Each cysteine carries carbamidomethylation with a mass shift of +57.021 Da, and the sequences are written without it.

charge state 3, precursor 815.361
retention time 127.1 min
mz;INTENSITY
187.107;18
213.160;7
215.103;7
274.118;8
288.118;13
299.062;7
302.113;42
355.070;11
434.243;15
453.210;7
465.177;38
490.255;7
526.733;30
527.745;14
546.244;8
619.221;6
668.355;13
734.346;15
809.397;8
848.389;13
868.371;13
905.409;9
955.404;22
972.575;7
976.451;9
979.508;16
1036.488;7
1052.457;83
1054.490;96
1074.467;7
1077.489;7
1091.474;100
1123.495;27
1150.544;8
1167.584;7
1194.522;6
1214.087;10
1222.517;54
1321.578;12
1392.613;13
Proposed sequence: [Gln->pyro-Glu]-QVVSHAENGADMVAPSGMMDGMVK
Confidence: 90%
Chemical formula: C100H162N28O35S4 | Share of listed intensity explained: 58% | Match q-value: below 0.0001 | Protein match: Delta-aminolevulinic acid dehydratase (hemB, O67876) | Residues: 153-176 | Protein's organism: Aquifex aeolicus | Neutral mass: 2443.061 Da | Order not shown by the fragments: Q1-E7, G17-D20, G21-K24
Identified fragments:
| m/z | ion |
|---|---|
| 187.107 | internal VS |
| 434.243 | y4 |
| 453.210 | b9++ |
| 526.733 | y10++ |
| 546.244 | b11++ |
| 619.221 | internal PSGMMD |
| 734.346 | b7 |
| 848.389 | b8 |
| 868.371 | y8 |
| 905.409 | b9 |
| 955.404 | y9 |
| 976.451 | b10 |
| 1052.457 | y10 |
| 1091.474 | b11 |
| 1123.495 | y11 |
| 1194.522 | a12 |
| 1222.517 | b12 |
| 1321.578 | b13 |
| 1392.613 | b14 |

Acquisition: The analysed material came from Aquifex aeolicus. The sample: strain: VF5; material: cells; medium: SME mineral medium with thiosulfate under H2/CO2; time: late exponential phase; extract: total protein extract (5% SDS), S-Trap digestion. Proteins were subjected to digestion with trypsin. Which instrument and fragmentation? Q Exactive and HCD.